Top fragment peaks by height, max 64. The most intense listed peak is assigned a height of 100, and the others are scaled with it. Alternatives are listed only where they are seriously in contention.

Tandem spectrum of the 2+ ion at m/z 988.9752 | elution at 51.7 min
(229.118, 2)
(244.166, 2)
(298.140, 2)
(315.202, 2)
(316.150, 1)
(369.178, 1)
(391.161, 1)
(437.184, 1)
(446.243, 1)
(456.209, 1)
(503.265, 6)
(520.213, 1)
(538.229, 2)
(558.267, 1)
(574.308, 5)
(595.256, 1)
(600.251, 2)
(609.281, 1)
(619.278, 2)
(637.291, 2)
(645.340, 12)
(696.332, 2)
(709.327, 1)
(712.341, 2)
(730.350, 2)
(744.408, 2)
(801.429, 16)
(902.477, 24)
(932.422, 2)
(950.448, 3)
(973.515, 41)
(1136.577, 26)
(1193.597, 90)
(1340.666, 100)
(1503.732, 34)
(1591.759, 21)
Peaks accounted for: 244.166 = y2, 315.202 = y3, 446.243 = y4, 503.265 = y5, 645.340 = y7, 744.408 = y8, 801.429 = y9, 902.477 = y10, 973.515 = y11, 1136.577 = y12, 1193.597 = y13, 1340.666 = y14, 1503.732 = y15, 229.118 = b2, 316.150 = b3, 298.140 = b3-18, 369.178 = b4-18, 456.209 = b5-18, 619.278 = b6-18
Matches:
  VESASYFGYATGVAAGMAPK 0.99
Theoretical neutral mass: 1975.9350 Da; Mass error: +0.4 ppm; Share of listed intensity explained: 88%; Bonds covered: 15 of 19; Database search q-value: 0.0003; Residues whose order the peaks leave open: V1-E2, A4-S5, P19-K20

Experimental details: Protease for the digest: trypsin. MS used: Q Exactive.